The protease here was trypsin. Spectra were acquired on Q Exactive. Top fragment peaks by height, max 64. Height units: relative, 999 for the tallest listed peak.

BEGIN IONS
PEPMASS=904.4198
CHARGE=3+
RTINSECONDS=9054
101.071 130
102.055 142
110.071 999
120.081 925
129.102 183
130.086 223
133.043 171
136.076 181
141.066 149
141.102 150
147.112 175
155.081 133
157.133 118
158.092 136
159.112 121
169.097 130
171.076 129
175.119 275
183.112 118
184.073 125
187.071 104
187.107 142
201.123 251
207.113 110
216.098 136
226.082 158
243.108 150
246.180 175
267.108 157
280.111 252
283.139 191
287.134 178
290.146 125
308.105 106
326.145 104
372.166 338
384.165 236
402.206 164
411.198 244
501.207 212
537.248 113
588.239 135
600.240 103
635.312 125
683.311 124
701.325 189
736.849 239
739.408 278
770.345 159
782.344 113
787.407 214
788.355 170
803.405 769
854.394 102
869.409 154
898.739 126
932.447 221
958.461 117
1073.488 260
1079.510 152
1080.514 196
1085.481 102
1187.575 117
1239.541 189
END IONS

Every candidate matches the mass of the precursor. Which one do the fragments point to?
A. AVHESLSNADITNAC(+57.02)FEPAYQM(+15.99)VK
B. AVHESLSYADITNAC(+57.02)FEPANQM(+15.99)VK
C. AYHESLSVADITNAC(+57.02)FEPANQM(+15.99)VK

Candidate C.

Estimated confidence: 0.99
What each peak is: 101.071 imm(Q), 102.055 imm(E), 110.071 imm(H), 120.081 imm(F), 129.102 y1-18, 130.086 y1-17, 133.043 imm(C(cam)), 136.076 imm(Y), 141.102 internal PA-28, 147.112 y1, 159.112 internal SV-28, 169.097 internal PA, 183.112 internal SL-18, 187.071 internal AD, 187.107 internal SV, 201.123 internal SL, 207.113 a2, 216.098 internal TN, 243.108 internal NQ, 246.180 y2, 267.108 internal HE, 280.111 internal C(+57.02)F-28, 283.139 internal PAN, 287.134 internal TNA, 308.105 internal C(+57.02)F, 372.166 b3, 402.206 y7^2, 411.198 internal PANQ, 501.207 b4, 537.248 b10^2, 588.239 b5, 635.312 y5, 683.311 b6-18, 701.325 b6, 736.849 b14^2, 739.408 y7-64, 770.345 b7-18, 788.355 b7, 803.405 y7, 869.409 b8-18, 898.739 p-17^3, 932.447 y8, 958.461 b9, 1073.488 b10, 1079.510 y9, 1080.514 y9 isotope, 1239.541 y10